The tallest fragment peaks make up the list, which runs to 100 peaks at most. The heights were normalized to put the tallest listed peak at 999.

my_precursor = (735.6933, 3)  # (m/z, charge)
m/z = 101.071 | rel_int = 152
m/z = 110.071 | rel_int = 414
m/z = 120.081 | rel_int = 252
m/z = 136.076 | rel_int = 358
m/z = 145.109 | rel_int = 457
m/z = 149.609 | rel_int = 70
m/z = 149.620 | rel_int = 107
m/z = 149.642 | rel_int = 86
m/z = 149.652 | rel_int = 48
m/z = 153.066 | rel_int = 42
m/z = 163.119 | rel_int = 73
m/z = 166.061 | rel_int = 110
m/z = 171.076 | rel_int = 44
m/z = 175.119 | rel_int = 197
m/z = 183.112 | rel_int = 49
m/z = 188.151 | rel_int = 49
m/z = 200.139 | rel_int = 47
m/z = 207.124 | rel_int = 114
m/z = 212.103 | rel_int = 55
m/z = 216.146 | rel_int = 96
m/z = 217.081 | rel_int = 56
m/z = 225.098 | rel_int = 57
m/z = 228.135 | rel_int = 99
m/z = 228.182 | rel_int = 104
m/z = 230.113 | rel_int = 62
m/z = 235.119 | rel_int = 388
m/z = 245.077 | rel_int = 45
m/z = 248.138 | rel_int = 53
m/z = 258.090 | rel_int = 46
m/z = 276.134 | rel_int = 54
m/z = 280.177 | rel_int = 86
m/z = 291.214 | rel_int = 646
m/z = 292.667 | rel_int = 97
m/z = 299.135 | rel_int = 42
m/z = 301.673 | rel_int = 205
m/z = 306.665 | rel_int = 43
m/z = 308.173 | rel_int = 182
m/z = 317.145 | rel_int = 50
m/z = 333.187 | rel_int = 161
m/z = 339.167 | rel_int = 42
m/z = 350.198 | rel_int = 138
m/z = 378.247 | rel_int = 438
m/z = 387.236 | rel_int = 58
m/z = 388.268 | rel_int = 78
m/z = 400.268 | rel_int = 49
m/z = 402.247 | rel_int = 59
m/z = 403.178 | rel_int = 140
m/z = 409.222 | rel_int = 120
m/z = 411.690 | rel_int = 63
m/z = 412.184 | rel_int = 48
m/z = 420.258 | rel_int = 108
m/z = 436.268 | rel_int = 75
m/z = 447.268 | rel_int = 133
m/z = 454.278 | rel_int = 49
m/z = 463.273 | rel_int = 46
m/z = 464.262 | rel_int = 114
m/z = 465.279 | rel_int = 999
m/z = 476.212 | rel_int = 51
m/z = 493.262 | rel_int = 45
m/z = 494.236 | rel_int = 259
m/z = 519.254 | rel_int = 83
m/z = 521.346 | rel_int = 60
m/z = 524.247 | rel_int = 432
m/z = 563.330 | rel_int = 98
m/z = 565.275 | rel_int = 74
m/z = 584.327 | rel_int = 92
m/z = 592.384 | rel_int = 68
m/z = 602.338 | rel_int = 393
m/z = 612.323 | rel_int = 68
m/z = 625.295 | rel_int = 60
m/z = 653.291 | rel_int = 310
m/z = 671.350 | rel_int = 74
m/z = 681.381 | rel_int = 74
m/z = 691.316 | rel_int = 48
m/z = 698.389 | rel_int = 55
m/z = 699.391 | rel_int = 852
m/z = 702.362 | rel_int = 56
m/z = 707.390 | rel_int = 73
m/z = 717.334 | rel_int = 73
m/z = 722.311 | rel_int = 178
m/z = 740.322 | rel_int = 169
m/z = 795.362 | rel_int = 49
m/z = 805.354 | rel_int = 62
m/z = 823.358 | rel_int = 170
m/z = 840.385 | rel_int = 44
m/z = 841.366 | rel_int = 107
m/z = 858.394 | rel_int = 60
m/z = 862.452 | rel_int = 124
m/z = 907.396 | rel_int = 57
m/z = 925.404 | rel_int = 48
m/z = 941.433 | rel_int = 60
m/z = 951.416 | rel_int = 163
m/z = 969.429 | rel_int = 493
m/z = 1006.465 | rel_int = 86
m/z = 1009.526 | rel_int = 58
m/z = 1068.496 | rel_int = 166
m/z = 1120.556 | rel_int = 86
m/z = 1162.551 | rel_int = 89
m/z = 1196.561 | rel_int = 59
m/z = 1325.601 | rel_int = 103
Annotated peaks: {"y1 +K[iTRAQ4plex]": 291.214, "y2 +S": 378.247, "y3 +S": 465.279, "y4 +H": 602.338, "y4²⁺": 301.673, "y5 +P": 699.391, "y5²⁺": 350.198, "y6 +Y": 862.452, "y7 +F": 1009.526, "b1 +[iTRAQ4plex]-Y": 308.173, "b2 +T": 409.222, "b3 +N[Deamidated]": 524.247, "b4 +E": 653.291, "b5 +S": 740.322, "b6 +T": 841.366, "b7 +Q": 969.429, "b8 +V": 1068.496, "b9 +Q": 1196.561, "y3-H2O": 447.268, "y4-H2O": 584.327, "y4-H2O²⁺": 292.667, "y5-H2O": 681.381, "y8-NH3": 1120.556, "b5-H2O": 722.311, "b6-H2O": 823.358, "b7-H2O": 951.416, "a1": 280.177, "a4": 625.295, "a7": 941.433, "internal QV-CO": 200.139, "internal PH-CO": 207.124, "internal TQ-H2O": 212.103, "internal TN[Deamidated]": 217.081, "internal HS": 225.098, "internal QV": 228.135, "internal TQ": 230.113, "internal PH": 235.119, "internal N[Deamidated]E": 245.077, "internal QF-CO": 248.138, "internal QF": 276.134, "internal STQ-H2O": 299.135, "internal STQ": 317.145, "imm Q": 101.071, "imm H": 110.071, "imm F": 120.081, "imm Y": 136.076, "tag ion": 145.109}
Top hit: [iTRAQ4plex]-YTN[Deamidated]ESTQVQFYPHSSK[iTRAQ4plex], probability 0.99
Modified residues: an iTRAQ 4-plex tag on the N-terminus, deamidation on N3 and an iTRAQ 4-plex tag on K16; Calculated mass: 2204.0629 Da; Matched intensity: 71%; Protein match: Tektin-4 (Tekt4, Q149S1); Organism: Mus musculus; Observed mass: 2204.058 Da

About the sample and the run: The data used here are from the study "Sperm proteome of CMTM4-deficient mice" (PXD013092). Sample origin: Mus musculus. Conditions of this sample: material: sperm; itraq mix: Cmtm4 knockout and wild type. Digestion was done with trypsin. The experiment used Q Exactive as its mass spectrometer.